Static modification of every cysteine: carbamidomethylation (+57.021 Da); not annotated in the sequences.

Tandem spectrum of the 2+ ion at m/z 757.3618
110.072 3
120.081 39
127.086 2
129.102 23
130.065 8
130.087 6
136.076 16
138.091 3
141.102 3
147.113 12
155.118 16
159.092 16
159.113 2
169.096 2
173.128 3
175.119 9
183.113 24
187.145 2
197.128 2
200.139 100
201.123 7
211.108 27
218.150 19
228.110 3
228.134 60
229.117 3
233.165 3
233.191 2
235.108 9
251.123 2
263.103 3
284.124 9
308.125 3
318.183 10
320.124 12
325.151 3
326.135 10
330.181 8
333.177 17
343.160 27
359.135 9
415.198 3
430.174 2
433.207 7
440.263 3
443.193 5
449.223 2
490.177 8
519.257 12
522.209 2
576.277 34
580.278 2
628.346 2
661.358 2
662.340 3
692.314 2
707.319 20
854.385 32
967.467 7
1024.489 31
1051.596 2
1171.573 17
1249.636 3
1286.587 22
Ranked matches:
  NLDFGLFMGWDAK, 99%
Modified residues: none; Formula: C71H100N16O19S; Calculated monoisotopic mass: 1512.7071 Da; Error: +1.3 ppm; Share of listed intensity explained: 77%; Cleavages seen: 11 of 12; Protein match: Acid ceramidase (DPMN_108681, A0A9D4K9A5); Protein positions: 168-180; Neutral mass: 1512.709 Da; Order taken from the database: N1-L2
Ions assigned:
mz,ion
147.113,y1
218.150,y2
333.177,y3
519.257,y4
576.277,y5
707.319,y6
854.385,y7
967.467,y8
1024.489,y9
1286.587,y11
228.134,b2
343.160,b3
129.102,y1-H2O
130.087,y1-NH3
201.123,y2-NH3
211.108,b2-NH3
325.151,b3-H2O
326.135,b3-NH3
200.139,a2
229.117,internal LD
235.108,internal DF-CO
263.103,internal DF
318.183,internal FGL
320.124,internal DFG
359.135,internal GWD
430.174,internal GWDA
433.207,internal LDFG
449.223,internal GLFM
490.177,internal MGWD
120.081,imm F
159.092,imm W

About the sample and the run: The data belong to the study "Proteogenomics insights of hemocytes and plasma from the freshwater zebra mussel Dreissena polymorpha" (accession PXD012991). Organism of origin: Dreissena polymorpha. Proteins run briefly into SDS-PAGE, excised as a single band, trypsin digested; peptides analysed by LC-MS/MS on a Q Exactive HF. Proteins were proteolysed with trypsin.